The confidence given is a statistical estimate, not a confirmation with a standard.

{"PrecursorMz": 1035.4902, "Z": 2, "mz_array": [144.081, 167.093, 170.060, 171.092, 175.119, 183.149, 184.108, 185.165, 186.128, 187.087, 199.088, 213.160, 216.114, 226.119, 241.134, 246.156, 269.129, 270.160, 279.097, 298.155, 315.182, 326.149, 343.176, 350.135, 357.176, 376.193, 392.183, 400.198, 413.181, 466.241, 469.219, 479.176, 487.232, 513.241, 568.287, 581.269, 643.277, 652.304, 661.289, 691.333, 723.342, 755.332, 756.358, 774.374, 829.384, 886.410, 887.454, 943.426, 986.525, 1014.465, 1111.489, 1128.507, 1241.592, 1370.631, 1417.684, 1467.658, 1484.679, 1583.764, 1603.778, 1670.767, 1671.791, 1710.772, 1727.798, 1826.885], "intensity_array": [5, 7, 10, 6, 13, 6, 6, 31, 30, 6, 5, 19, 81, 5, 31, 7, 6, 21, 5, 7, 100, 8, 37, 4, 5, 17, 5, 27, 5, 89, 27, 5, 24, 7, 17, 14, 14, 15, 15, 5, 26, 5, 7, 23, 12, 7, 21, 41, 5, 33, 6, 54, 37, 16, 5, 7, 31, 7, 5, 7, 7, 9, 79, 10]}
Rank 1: (+57.02)-WVGSVNELNAGYAADGYAR
Posterior probability: 40%
Observed mass: 2068.966 Da
What each peak is: y1+ = 175.119 | y2+ = 246.156 | y4+ = 466.241 | y5+ = 581.269 | y6+ = 652.304 | y7+ = 723.342 | y8+ = 886.410 | y9+ = 943.426 | y10+ = 1014.465 | y11+ = 1128.507 | y12+ = 1241.592 | y13+ = 1370.631 | y14+ = 1484.679 | y16+ = 1670.767 | y17+ = 1727.798 | b2+ = 343.176 | b3+ = 400.198 | b4+ = 487.232 | b7+ = 829.384 | y11-NH3+ = 1111.489 | y14-NH3+ = 1467.658 | y17-NH3+ = 1710.772 | b4-H2O+ = 469.219 | b5-H2O+ = 568.287 | a1+ = 216.114 | a2+ = 315.182 | NEL internal = 357.176

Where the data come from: This one is from Verticillium dahliae JR2. The sample: strain: JR2; material: mycelium; medium: potato dextrose medium; time: 5 days growth; extract: GFP-Trap pull-down eluate. The peptides come from proteins digested with trypsin. Instrument = Q Exactive HF. Fragment peaks have been charge-reduced to 1+ wherever their charge could be determined.